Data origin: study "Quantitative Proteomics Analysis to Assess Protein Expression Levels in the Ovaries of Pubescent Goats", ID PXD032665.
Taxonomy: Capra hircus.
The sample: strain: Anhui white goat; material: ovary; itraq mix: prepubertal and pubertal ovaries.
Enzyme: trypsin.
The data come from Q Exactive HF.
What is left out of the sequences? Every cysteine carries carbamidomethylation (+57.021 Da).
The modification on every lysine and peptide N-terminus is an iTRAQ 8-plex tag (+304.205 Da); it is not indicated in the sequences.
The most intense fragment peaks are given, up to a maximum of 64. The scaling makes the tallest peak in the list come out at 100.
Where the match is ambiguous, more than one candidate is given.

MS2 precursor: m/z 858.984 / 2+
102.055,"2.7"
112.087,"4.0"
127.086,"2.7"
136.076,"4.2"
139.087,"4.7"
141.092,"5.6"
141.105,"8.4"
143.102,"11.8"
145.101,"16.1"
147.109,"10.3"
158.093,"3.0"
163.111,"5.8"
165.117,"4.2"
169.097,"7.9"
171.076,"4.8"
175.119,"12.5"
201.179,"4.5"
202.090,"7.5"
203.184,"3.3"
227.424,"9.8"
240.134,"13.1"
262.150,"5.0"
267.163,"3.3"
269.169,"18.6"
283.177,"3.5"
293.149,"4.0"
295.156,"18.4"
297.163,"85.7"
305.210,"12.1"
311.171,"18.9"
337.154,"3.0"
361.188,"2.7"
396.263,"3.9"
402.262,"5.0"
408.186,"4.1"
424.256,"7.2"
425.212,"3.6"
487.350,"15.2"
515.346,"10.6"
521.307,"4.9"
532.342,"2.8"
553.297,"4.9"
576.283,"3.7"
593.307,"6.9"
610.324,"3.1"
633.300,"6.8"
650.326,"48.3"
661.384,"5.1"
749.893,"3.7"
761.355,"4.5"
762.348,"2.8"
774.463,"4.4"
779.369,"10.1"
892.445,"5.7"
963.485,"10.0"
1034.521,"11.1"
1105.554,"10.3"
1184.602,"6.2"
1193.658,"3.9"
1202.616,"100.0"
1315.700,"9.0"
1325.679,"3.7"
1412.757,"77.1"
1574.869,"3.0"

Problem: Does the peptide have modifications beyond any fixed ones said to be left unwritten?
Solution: No, none.

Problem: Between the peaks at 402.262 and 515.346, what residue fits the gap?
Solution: They sit 113.084 apart, and that matches leucine or isoleucine (L/I) (residue mass 113.084).

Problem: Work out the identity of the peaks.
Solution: 102.055 imm(E), 112.087 imm(R-NH3), 136.076 imm(Y), 158.093 y1-NH3, 169.097 internal-PA, 175.119 y1, 240.134 internal-PAA, 262.150 y2, 305.210 cleaved tag, 311.171 internal-PAAA, 402.262 b1, 408.186 y3-NH3, 424.256 internal-PAAAI, 425.212 y3, 487.350 a2, 515.346 b2, 553.297 internal-PAAAIE, 576.283 y5-NH3, 593.307 y5, 633.300 y6-NH3, 650.326 y6, 761.355 y7-H2O, 762.348 y7-NH3, 779.369 y7, 892.445 y8, 963.485 y9, 1034.521 y10, 1105.554 y11, 1184.602 y12-H2O, 1202.616 y12, 1315.700 y13

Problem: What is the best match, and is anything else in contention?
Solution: PLPAAAIEGPAYSR
Confidence: 99%

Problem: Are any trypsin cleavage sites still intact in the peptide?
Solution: Zero.

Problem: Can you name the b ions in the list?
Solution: b1 and b2.

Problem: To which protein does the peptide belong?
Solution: SHSP domain-containing protein (A0A8C2S7Y3), residues 58 to 71 (not unique: other genes encoding it, 5).

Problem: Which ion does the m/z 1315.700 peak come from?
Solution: m/z 1315.700 corresponds to y13, i.e. the last 13 residues (LPAAAIEGPAYSR), charge 1+.